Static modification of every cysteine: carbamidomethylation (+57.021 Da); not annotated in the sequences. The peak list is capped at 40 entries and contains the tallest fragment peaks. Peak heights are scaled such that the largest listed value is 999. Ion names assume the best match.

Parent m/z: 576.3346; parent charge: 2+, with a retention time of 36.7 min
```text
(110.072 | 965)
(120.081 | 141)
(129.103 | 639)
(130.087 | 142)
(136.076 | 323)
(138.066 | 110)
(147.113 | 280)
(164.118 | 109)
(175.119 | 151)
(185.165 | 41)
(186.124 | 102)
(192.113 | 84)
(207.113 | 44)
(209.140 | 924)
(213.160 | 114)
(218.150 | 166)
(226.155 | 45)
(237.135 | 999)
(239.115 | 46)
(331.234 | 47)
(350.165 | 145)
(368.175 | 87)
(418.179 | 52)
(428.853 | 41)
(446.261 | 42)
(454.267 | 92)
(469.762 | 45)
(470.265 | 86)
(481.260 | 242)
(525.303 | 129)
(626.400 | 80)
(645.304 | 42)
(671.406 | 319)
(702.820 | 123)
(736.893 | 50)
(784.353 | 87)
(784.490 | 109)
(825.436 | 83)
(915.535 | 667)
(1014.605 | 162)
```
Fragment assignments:
237.135	b2
110.072	Imm-H
209.140	a2
915.535	y8
129.103	y1-H2O
671.406	y6
147.113	y1
481.260	b4
218.150	y2
1014.605	y9
350.165	b3-H2O
130.087	y1-NH3
525.303	PKDIA internal
784.490	y7
454.267	LPKD internal
368.175	b3
331.234	y3
226.155	PK internal
446.261	y4
Putative peptide: HVMLPKDIAK
Probability correct: 99%
PTMs: none; Calculated monoisotopic mass: 1150.6533 Da; Cleavages seen: 8 of 9; From protein: Cyclin-dependent kinases regulatory subunit 1 (CKS1B, P61024); Taxon: Homo sapiens; Residues whose order the peaks leave open: P5-K6

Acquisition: Sample origin: Homo sapiens. Sample conditions: strain: K562; material: cytoplasmic fraction; extract: total protein; method: nanoLC-MS/MS Q Exactive Plus, data-dependent. Proteolysis: trypsin. Acquired with HCD fragmentation.